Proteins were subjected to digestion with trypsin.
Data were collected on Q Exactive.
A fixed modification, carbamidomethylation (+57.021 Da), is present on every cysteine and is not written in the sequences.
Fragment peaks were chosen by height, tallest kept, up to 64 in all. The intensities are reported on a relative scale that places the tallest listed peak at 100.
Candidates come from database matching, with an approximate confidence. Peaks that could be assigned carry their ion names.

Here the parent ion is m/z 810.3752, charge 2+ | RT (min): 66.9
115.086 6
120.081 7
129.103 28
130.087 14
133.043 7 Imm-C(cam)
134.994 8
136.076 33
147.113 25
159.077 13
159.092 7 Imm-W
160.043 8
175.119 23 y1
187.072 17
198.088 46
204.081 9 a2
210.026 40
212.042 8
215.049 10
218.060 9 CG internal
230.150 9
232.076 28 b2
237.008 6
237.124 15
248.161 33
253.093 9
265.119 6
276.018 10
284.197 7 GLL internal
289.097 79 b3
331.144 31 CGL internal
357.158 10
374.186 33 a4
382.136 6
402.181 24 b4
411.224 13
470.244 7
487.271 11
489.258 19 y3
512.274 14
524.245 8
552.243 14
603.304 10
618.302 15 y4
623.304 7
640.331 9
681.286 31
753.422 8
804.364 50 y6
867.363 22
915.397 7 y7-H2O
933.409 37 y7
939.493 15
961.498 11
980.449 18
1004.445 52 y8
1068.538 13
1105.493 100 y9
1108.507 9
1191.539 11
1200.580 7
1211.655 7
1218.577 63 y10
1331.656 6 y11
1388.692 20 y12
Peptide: ACGLLTAEGEEWQR (good, 90%)
Mods: only the fixed ones
Calculated monoisotopic mass: 1618.7410 Da
Share of listed intensity explained: 51%
Neutral mass: 1618.736 Da
Order not fixed by the main ion series: A1-C2, G9-E10, W12-Q13
Likely interfering peptide: DALDHEWIQTYTK, charge 2, m/z 810.39; its peaks: 147.113 = y1, 187.072 = b2, 248.161 = y2, 411.224 = y3, 512.274 = y4, 552.243 = b5, 640.331 = y5, 681.286 = b6, 867.363 = b7, 939.493 = y7, 980.449 = b8, 1068.538 = y8, 1108.507 = b9